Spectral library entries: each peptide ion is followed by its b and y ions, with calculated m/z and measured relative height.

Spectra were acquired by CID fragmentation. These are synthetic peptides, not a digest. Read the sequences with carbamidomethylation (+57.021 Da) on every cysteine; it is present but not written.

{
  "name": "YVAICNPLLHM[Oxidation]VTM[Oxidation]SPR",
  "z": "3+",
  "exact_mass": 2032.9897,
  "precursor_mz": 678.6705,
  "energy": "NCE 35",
  "ms2": [[263.139,7,"b(2)"],[272.172,1,"y(2)"],[304.147,1,"y(5)²⁺"],[334.176,4,"b(3)"],[359.204,1,"y(3)"],[427.199,1,"y(7)²⁺"],[447.260,2,"b(4)"],[495.728,1,"y(8)²⁺"],[506.239,1,"y(4)"],[552.270,1,"y(9)²⁺"],[591.310,10,"b(10)²⁺"],[607.287,2,"y(5)"],[607.291,2,"b(5)"],[657.339,6,"y(11)²⁺"],[664.828,1,"b(11)²⁺"],[706.355,1,"y(6)"],[714.360,7,"y(12)²⁺"],[714.362,7,"b(12)²⁺"],[721.334,1,"b(6)"],[764.886,1,"b(13)²⁺"],[794.376,31,"y(13)²⁺"],[838.404,1,"b(14)²⁺"],[850.918,17,"y(14)²⁺"],[853.391,1,"y(7)"],[881.920,1,"b(15)²⁺"],[886.436,100,"y(15)²⁺"],[930.446,1,"b(16)²⁺"],[931.471,1,"b(8)"],[935.970,2,"y(16)²⁺"],[990.450,1,"y(8)"],[1044.555,1,"b(9)"],[1103.534,1,"y(9)"],[1181.614,1,"b(10)"],[1216.618,1,"y(10)"],[1313.670,1,"y(11)"],[1427.713,1,"y(12)"],[1427.717,1,"b(12)"]]
}

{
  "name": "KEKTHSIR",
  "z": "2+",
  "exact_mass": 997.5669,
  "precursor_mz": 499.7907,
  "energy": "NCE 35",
  "ms2": [[175.119,40,"y(1)"],[244.147,19,"b(4)²⁺"],[258.145,100,"b(2)"],[288.203,10,"y(2)"],[307.174,13,"y(5)²⁺"],[356.193,4,"b(6)²⁺"],[371.222,56,"y(6)²⁺"],[375.235,12,"y(3)"],[386.240,21,"b(3)"],[412.735,12,"b(7)²⁺"],[435.743,13,"y(7)²⁺"],[487.287,13,"b(4)"],[512.294,5,"y(4)"],[613.342,4,"y(5)"],[624.346,3,"b(5)"],[711.378,6,"b(6)"],[741.437,39,"y(6)"],[824.462,27,"b(7)"],[870.479,33,"y(7)"]]
}

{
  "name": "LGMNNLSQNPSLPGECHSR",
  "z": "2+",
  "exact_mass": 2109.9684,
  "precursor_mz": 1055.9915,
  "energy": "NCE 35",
  "ms2": [[302.153,1,"b(3)"],[399.210,1,"y(3)"],[416.196,1,"b(4)"],[530.239,2,"b(5)"],[559.241,5,"y(4)"],[570.267,1,"y(10)²⁺"],[627.288,1,"y(11)²⁺"],[643.323,2,"b(6)"],[688.283,2,"y(5)"],[691.318,1,"y(12)²⁺"],[730.355,1,"b(7)"],[734.833,1,"y(13)²⁺"],[745.305,3,"y(6)"],[791.376,1,"y(14)²⁺"],[842.357,100,"y(7)"],[858.414,2,"b(8)"],[905.418,3,"y(16)²⁺"],[925.420,1,"b(17)²⁺"],[955.441,18,"y(8)"],[970.939,2,"y(17)²⁺"],[972.457,7,"b(9)"],[999.449,2,"y(18)²⁺"],[1042.474,3,"y(9)"],[1069.510,1,"b(10)"],[1139.526,44,"y(10)"],[1156.542,3,"b(11)"],[1253.569,22,"y(11)"],[1269.626,17,"b(12)"],[1366.678,2,"b(13)"],[1381.628,4,"y(12)"],[1423.700,1,"b(14)"],[1468.660,9,"y(13)"],[1552.742,1,"b(15)"],[1581.744,2,"y(14)"],[1695.787,1,"y(15)"],[1712.773,1,"b(16)"],[1849.832,1,"b(17)"],[1936.864,1,"b(18)"]]
}

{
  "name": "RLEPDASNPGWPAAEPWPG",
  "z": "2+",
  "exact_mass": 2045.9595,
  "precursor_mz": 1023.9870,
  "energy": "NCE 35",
  "ms2": [[359.171,2,"y(3)"],[399.235,3,"b(3)"],[456.224,13,"y(4)"],[496.288,1,"b(4)"],[519.254,1,"b(10)²⁺"],[585.267,7,"y(5)"],[611.315,3,"b(5)"],[612.294,7,"b(11)²⁺"],[656.304,3,"y(6)"],[682.352,2,"b(6)"],[696.339,2,"b(13)²⁺"],[727.341,2,"y(7)"],[731.857,2,"b(14)²⁺"],[769.384,6,"b(7)"],[796.379,7,"b(15)²⁺"],[824.394,83,"y(8)"],[883.427,34,"b(8)"],[937.945,39,"b(17)²⁺"],[980.480,9,"b(9)"],[986.471,16,"b(18)²⁺"],[1010.473,6,"y(9)"],[1037.501,7,"b(10)"],[1067.495,1,"y(10)"],[1164.547,23,"y(11)"],[1223.580,100,"b(11)"],[1278.590,3,"y(12)"],[1320.633,2,"b(12)"],[1365.622,2,"y(13)"],[1391.670,7,"b(13)"],[1436.659,4,"y(14)"],[1462.707,14,"b(14)"],[1551.686,1,"y(15)"],[1591.750,32,"b(15)"],[1648.739,3,"y(16)"],[1874.882,7,"b(17)"]]
}

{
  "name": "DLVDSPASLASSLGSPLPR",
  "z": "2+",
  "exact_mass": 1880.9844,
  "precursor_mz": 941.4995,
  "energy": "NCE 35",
  "ms2": [[272.172,12,"y(2)"],[328.187,5,"b(3)"],[385.256,2,"y(3)"],[443.214,4,"b(4)"],[457.259,1,"y(9)²⁺"],[482.309,67,"y(4)"],[530.246,15,"b(5)"],[549.319,1,"y(11)²⁺"],[569.341,87,"y(5)"],[626.362,100,"y(6)"],[627.298,40,"b(6)"],[628.354,6,"y(13)²⁺"],[676.880,8,"y(14)²⁺"],[698.336,8,"b(7)"],[720.396,9,"y(15)²⁺"],[739.446,34,"y(7)"],[777.910,2,"y(16)²⁺"],[785.368,8,"b(8)"],[826.478,36,"y(8)"],[827.444,32,"y(17)²⁺"],[883.986,1,"y(18)²⁺"],[898.452,30,"b(9)"],[913.510,68,"y(9)"],[969.489,27,"b(10)"],[984.547,78,"y(10)"],[1056.521,17,"b(11)"],[1097.631,21,"y(11)"],[1143.553,13,"b(12)"],[1184.663,23,"y(12)"],[1255.700,5,"y(13)"],[1256.637,24,"b(13)"],[1313.658,38,"b(14)"],[1352.753,53,"y(14)"],[1400.690,29,"b(15)"],[1439.785,14,"y(15)"],[1497.743,1,"b(16)"],[1554.812,11,"y(16)"],[1610.827,21,"b(17)"],[1653.881,1,"y(17)"],[1707.880,1,"b(18)"]]
}

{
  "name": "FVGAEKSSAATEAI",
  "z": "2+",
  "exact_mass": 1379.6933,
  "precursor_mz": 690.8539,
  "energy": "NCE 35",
  "ms2": [[203.139,3,"y(2)"],[247.144,7,"b(2)"],[304.166,2,"b(3)"],[332.182,4,"y(3)"],[360.190,1,"b(7)²⁺"],[375.203,4,"b(4)"],[433.229,9,"y(4)"],[439.224,1,"b(9)²⁺"],[439.235,1,"y(9)²⁺"],[474.743,1,"b(10)²⁺"],[503.756,1,"y(10)²⁺"],[504.245,14,"b(5)"],[504.266,14,"y(5)"],[525.267,7,"b(11)²⁺"],[539.275,2,"y(11)²⁺"],[567.786,4,"y(12)²⁺"],[575.304,14,"y(6)"],[589.788,76,"b(12)²⁺"],[617.320,34,"y(13)²⁺"],[625.307,100,"b(13)²⁺"],[632.340,8,"b(6)"],[662.336,2,"y(7)"],[719.372,5,"b(7)"],[749.368,3,"y(8)"],[806.404,9,"b(8)"],[877.441,26,"b(9)"],[877.463,26,"y(9)"],[948.479,38,"b(10)"],[1006.505,8,"y(10)"],[1049.526,23,"b(11)"],[1077.542,2,"y(11)"],[1134.564,20,"y(12)"],[1178.569,20,"b(12)"],[1233.632,1,"y(13)"],[1249.606,5,"b(13)"]]
}

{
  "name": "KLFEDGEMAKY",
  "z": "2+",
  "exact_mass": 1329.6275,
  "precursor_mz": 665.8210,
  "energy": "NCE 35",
  "ms2": [[242.186,4,"b(2)"],[310.176,14,"y(2)"],[317.166,1,"b(5)²⁺"],[321.152,1,"y(5)²⁺"],[381.213,6,"y(3)"],[389.255,7,"b(3)"],[410.198,1,"b(7)²⁺"],[475.718,1,"b(8)²⁺"],[511.237,1,"b(9)²⁺"],[512.254,10,"y(4)"],[518.297,9,"b(4)"],[545.232,1,"y(9)²⁺"],[575.284,8,"b(10)²⁺"],[601.774,1,"y(10)²⁺"],[633.324,26,"b(5)"],[641.296,1,"y(5)"],[690.346,1,"b(6)"],[698.318,22,"y(6)"],[813.345,12,"y(7)"],[819.388,15,"b(7)"],[942.387,11,"y(8)"],[950.429,27,"b(8)"],[1021.466,100,"b(9)"],[1089.456,29,"y(9)"],[1149.561,11,"b(10)"],[1202.540,25,"y(10)"]]
}

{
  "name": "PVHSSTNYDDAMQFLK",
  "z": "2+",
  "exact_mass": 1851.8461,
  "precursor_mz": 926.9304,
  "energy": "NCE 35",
  "ms2": [[260.197,1,"y(2)"],[334.187,6,"b(3)"],[407.265,10,"y(3)"],[421.219,2,"b(4)"],[484.231,8,"y(8)²⁺"],[501.220,5,"b(9)²⁺"],[508.251,8,"b(5)"],[535.324,9,"y(4)"],[558.733,3,"b(10)²⁺"],[594.252,7,"b(11)²⁺"],[609.299,4,"b(6)"],[666.364,13,"y(5)"],[673.308,2,"y(11)²⁺"],[716.824,8,"y(12)²⁺"],[723.342,17,"b(7)"],[737.401,23,"y(6)"],[760.340,8,"y(13)²⁺"],[797.336,27,"b(14)²⁺"],[828.870,100,"y(14)²⁺"],[852.428,45,"y(7)"],[878.404,23,"y(15)²⁺"],[886.405,37,"b(8)"],[967.455,10,"y(8)"],[1001.432,16,"b(9)"],[1116.459,15,"b(10)"],[1130.519,14,"y(9)"],[1187.496,5,"b(11)"],[1244.562,13,"y(10)"],[1318.537,9,"b(12)"],[1345.609,13,"y(11)"],[1432.641,16,"y(12)"],[1446.595,12,"b(13)"],[1519.673,18,"y(13)"],[1593.664,4,"b(14)"],[1656.732,2,"y(14)"],[1706.748,6,"b(15)"]]
}

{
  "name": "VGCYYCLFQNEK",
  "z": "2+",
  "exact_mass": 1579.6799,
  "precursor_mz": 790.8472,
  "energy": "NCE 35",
  "ms2": [[276.155,3,"y(2)"],[317.128,17,"b(3)"],[390.198,24,"y(3)"],[469.724,2,"y(7)²⁺"],[480.191,11,"b(4)"],[518.257,36,"y(4)"],[551.255,3,"y(8)²⁺"],[643.254,41,"b(5)"],[665.325,86,"y(5)"],[712.802,53,"y(10)²⁺"],[741.313,18,"y(11)²⁺"],[778.409,40,"y(6)"],[803.285,8,"b(6)"],[916.369,37,"b(7)"],[938.440,100,"y(7)"],[1063.438,36,"b(8)"],[1101.503,87,"y(8)"],[1191.496,29,"b(9)"],[1264.567,36,"y(9)"],[1305.539,7,"b(10)"],[1424.597,1,"y(10)"],[1434.582,12,"b(11)"],[1481.619,1,"y(11)"]]
}

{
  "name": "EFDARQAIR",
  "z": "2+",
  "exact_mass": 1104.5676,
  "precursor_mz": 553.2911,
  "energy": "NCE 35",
  "ms2": [[175.119,8,"y(1)"],[244.153,1,"y(4)²⁺"],[277.118,1,"b(2)"],[288.203,1,"y(2)"],[310.145,2,"b(5)²⁺"],[322.204,1,"y(5)²⁺"],[357.722,100,"y(6)²⁺"],[359.240,4,"y(3)"],[374.175,3,"b(6)²⁺"],[392.145,1,"b(3)"],[415.236,6,"y(7)²⁺"],[466.235,2,"b(8)²⁺"],[487.299,11,"y(4)"],[488.770,30,"y(8)²⁺"],[619.283,1,"b(5)"],[643.400,1,"y(5)"],[714.437,1,"y(6)"],[747.342,1,"b(6)"],[818.379,3,"b(7)"],[829.464,1,"y(7)"],[931.463,14,"b(8)"],[976.532,2,"y(8)"]]
}

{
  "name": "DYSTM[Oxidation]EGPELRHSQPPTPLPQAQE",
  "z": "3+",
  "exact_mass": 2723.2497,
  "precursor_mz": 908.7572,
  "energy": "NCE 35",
  "ms2": [[276.119,1,"y(2)"],[279.098,1,"b(2)"],[347.156,2,"y(3)"],[366.130,1,"b(3)"],[467.177,1,"b(4)"],[475.215,1,"y(4)"],[572.267,22,"y(5)"],[614.213,1,"b(5)"],[648.282,1,"b(11)²⁺"],[685.352,1,"y(6)"],[715.357,1,"y(13)²⁺"],[716.812,1,"b(12)²⁺"],[743.255,3,"b(6)"],[760.328,2,"b(13)²⁺"],[782.404,8,"y(7)"],[793.408,7,"y(14)²⁺"],[800.277,2,"b(7)"],[824.357,26,"b(14)²⁺"],[883.452,1,"y(8)"],[897.329,5,"b(8)"],[914.471,1,"y(16)²⁺"],[921.410,1,"b(16)²⁺"],[962.997,6,"y(17)²⁺"],[971.934,18,"b(17)²⁺"],[980.505,1,"y(9)"],[991.508,7,"y(18)²⁺"],[1020.460,1,"b(18)²⁺"],[1026.372,1,"b(9)"],[1056.029,2,"y(19)²⁺"],[1077.002,100,"b(19)²⁺"],[1077.557,100,"y(10)"],[1125.528,2,"b(20)²⁺"],[1129.547,4,"y(20)²⁺"],[1139.456,1,"b(10)"],[1180.071,1,"y(21)²⁺"],[1189.558,15,"b(21)²⁺"],[1205.616,2,"y(11)"],[1223.587,7,"y(22)²⁺"],[1225.076,11,"b(22)²⁺"],[1289.106,4,"b(23)²⁺"],[1292.648,1,"y(12)"],[1295.557,1,"b(11)"],[1305.119,1,"y(23)²⁺"],[1429.707,1,"y(13)"],[1432.616,1,"b(12)"],[1519.648,1,"b(13)"],[1647.707,1,"b(14)"]]
}

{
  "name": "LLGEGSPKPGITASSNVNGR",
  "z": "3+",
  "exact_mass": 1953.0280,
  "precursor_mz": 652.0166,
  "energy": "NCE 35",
  "ms2": [[223.130,1,"y(4)²⁺"],[227.175,7,"b(2)"],[232.140,1,"y(2)"],[280.151,1,"y(5)²⁺"],[284.197,3,"b(3)"],[323.667,1,"y(6)²⁺"],[346.183,6,"y(3)"],[367.183,2,"y(7)²⁺"],[402.702,1,"y(8)²⁺"],[413.239,6,"b(4)"],[445.252,8,"y(4)"],[453.225,5,"y(9)²⁺"],[470.261,2,"b(5)"],[525.303,3,"b(11)²⁺"],[538.278,5,"y(11)²⁺"],[557.293,7,"b(6)"],[559.295,14,"y(5)"],[575.827,14,"b(12)²⁺"],[611.346,9,"b(13)²⁺"],[646.327,10,"y(6)"],[654.862,1,"b(14)²⁺"],[698.378,5,"b(15)²⁺"],[699.378,18,"y(14)²⁺"],[733.359,22,"y(7)"],[742.894,10,"y(15)²⁺"],[755.399,7,"b(16)²⁺"],[771.405,18,"y(16)²⁺"],[782.441,3,"b(8)"],[804.396,13,"y(8)"],[835.926,7,"y(17)²⁺"],[861.955,4,"b(18)²⁺"],[864.437,100,"y(18)²⁺"],[879.493,2,"b(9)"],[890.465,1,"b(19)²⁺"],[905.444,3,"y(9)"],[920.979,5,"y(19)²⁺"],[936.515,2,"b(10)"],[1018.528,1,"y(10)"],[1049.599,5,"b(11)"],[1075.549,1,"y(11)"],[1150.647,2,"b(12)"],[1172.602,1,"y(12)"],[1221.684,1,"b(13)"],[1308.716,1,"b(14)"],[1395.748,1,"b(15)"],[1509.791,1,"b(16)"]]
}